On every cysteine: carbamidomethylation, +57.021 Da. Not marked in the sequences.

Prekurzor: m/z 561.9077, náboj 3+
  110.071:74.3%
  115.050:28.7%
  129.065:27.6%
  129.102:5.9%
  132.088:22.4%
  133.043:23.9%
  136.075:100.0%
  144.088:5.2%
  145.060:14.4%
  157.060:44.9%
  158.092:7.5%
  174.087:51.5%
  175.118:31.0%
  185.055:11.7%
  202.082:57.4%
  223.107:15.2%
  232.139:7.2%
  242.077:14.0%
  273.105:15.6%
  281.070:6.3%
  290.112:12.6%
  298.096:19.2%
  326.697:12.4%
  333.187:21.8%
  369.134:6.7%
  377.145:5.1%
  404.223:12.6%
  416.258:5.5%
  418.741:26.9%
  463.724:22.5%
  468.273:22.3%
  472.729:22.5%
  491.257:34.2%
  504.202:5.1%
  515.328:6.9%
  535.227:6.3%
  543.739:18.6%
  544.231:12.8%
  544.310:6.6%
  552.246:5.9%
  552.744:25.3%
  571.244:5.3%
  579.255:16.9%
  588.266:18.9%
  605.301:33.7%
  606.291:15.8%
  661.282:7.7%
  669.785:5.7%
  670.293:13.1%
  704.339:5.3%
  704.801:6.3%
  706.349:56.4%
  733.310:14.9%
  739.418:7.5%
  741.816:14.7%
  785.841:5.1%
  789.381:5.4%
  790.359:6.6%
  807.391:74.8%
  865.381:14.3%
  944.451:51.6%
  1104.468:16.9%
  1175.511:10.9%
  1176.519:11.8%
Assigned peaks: y1+ +R (175.118), y2+ +G (232.139), y3+ +T (333.187), y4+ +A (404.223), y5+ +S (491.257), y6+ +N (605.301), y7+ +T (706.349), y8+ +T (807.391), y9+ +H (944.451), y9++ (472.729), y10+ +C (1104.468), y10++ (552.744), y11+ +A (1175.511), y11++ (588.266), y12++ +Y (669.785), y14++ +GS (741.816), b2+ +NS (202.082), y1-NH3+ (158.092), y8-H2O+ (789.381), y8-NH3+ (790.359), y9-H2O++ (463.724), y10-H2O++ (543.739), y10-NH3++ (544.231), y11-H2O++ (579.255), y12-NH3++ (661.282), y13-NH3++ (704.801), y14-NH3++ (733.310), b2-NH3+ (185.055), b3-NH3+ (242.077), a2+ (174.087), SG internal (145.060), CH internal (298.096), ACH internal (369.134), imm. H (110.071), imm. C(cam) (133.043), imm. Y (136.075), y11+ M+1 (1176.519)
Proposed sequence: NSGSYACHTTNSATGR, high
Modified residues: only the fixed ones; Theoretical neutral mass: 1682.7067 Da; Precursor error: -3.2 ppm; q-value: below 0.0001; Protein match: Cell adhesion molecule CEACAM8 (CEACAM8, P31997); Species: Homo sapiens; Order not fixed by the main ion series: N1-S2, G3-S4

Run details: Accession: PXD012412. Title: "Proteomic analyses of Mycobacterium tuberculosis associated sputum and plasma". Organisms in this study: Mycobacterium tuberculosis and Homo sapiens. Sample details: extract: FASP tryptic digest. Protein cleavage by trypsin. Data were collected with HCD fragmentation on Q Exactive.